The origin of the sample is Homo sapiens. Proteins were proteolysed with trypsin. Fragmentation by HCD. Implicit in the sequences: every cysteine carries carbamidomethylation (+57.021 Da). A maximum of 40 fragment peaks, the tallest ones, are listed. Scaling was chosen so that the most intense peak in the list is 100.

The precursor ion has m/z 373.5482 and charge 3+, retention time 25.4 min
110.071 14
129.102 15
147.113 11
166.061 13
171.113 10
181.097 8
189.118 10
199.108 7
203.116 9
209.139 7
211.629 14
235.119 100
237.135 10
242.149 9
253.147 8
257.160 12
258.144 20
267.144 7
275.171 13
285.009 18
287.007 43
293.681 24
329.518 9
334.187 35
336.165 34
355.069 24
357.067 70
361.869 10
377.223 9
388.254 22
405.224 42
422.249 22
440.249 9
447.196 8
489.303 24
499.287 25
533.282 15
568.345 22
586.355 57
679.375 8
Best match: PHVAQPTLQK (confidence 0.99)
Mods: none
Theoretical neutral mass: 1117.6244 Da
Matched intensity: 61%
Protein match: Histone-lysine N-methyltransferase SETMAR (SETMAR, Q53H47)
Protein positions: 592-601
Taxon: Homo sapiens
Fragment assignments:
- 110.071: imm(H)
- 129.102: y1-H2O
- 147.113: y1
- 171.113: internal VA
- 181.097: internal PT-H2O
- 199.108: internal PT
- 203.116: b4++
- 209.139: internal HV-CO
- 235.119: b2
- 237.135: internal HV
- 242.149: internal LQ
- 257.160: y2-H2O
- 258.144: y2-NH3
- 267.144: b5++
- 275.171: y2
- 293.681: y5++
- 334.187: b3
- 388.254: y3
- 405.224: b4
- 440.249: internal QPTL
- 489.303: y4
- 533.282: b5
- 568.345: y5-H2O
- 586.355: y5